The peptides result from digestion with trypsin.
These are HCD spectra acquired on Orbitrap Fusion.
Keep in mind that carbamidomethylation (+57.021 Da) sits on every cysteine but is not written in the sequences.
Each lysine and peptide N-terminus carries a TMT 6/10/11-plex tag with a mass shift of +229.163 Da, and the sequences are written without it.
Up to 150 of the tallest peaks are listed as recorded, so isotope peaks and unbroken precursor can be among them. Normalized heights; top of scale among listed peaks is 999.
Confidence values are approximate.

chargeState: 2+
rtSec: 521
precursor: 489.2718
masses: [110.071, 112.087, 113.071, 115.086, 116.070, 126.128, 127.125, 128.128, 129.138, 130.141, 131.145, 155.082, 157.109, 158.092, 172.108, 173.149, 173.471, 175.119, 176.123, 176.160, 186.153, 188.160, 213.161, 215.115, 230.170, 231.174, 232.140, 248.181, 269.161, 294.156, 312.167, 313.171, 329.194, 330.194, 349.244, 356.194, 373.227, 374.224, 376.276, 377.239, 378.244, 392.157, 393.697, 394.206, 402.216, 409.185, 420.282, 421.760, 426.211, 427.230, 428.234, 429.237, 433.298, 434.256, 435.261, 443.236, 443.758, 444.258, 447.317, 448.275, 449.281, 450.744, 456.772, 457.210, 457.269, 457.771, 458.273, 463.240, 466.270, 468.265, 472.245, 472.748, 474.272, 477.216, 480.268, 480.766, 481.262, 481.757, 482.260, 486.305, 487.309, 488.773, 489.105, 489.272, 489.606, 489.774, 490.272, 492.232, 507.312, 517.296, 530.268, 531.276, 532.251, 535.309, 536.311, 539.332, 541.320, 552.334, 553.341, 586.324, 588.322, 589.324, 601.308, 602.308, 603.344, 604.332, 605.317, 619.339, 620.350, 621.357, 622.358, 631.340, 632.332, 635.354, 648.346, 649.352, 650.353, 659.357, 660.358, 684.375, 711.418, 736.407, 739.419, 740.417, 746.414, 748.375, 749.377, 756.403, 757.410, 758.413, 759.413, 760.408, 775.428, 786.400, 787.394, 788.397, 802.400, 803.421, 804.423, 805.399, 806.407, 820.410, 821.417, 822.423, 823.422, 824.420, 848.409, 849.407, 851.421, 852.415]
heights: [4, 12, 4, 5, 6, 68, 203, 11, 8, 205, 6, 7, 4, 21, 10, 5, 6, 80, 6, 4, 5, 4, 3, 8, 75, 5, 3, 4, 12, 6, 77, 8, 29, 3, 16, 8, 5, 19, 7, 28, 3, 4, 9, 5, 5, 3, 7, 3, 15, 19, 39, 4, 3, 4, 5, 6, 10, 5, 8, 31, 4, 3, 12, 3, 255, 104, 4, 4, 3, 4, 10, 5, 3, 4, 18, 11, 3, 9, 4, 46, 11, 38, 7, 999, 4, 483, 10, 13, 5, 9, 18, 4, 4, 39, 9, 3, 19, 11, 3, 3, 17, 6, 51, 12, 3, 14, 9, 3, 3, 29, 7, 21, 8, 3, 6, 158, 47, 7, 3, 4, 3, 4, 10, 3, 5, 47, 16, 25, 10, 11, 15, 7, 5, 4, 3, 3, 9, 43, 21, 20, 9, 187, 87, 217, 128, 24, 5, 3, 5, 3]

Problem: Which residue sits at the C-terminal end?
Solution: Arginine, symbol R.

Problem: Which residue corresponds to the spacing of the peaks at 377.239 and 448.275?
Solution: The gap amounts to 71.036; the matching residue is alanine (A) at residue mass 71.037.

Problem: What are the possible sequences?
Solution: FASNPGR
Reliability: very high

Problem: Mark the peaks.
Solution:
  112.087 imm. R-NH3
  126.128 reporter
  127.125 reporter
  128.128 reporter
  129.138 reporter
  130.141 reporter
  131.145 reporter
  157.109 y1-H2O
  158.092 y1-NH3
  175.119 y1
  176.123 y1 13C
  215.115 y2-NH3
  230.170 intact tag
  231.174 intact tag 13C
  232.140 y2
  312.167 y3-NH3
  313.171 y3-NH3 13C
  329.194 y3
  330.194 y3 13C
  349.244 a1
  377.239 b1
  378.244 b1 13C
  420.282 a2
  426.211 y4-NH3
  443.236 y4
  448.275 b2
  449.281 b2 13C
  480.268 p-H2O²⁺
  480.766 p-H2O²⁺ 13C
  489.272 p²⁺
  489.774 p²⁺ 13C
  490.272 p²⁺ 13C2
  507.312 a3
  517.296 b3-H2O
  530.268 y5
  531.276 y5 13C
  535.309 b3
  536.311 b3 13C
  601.308 y6
  602.308 y6 13C
  621.357 a4
  622.358 a4 13C
  631.340 b4-H2O
  649.352 b4
  650.353 b4 13C
  775.428 a6
  786.400 b6-NH3
  803.421 b6
  804.423 b6 13C

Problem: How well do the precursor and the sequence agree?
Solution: The error is -0.3 ppm, given a calculated m/z of 489.2719.

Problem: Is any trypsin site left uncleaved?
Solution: It has none.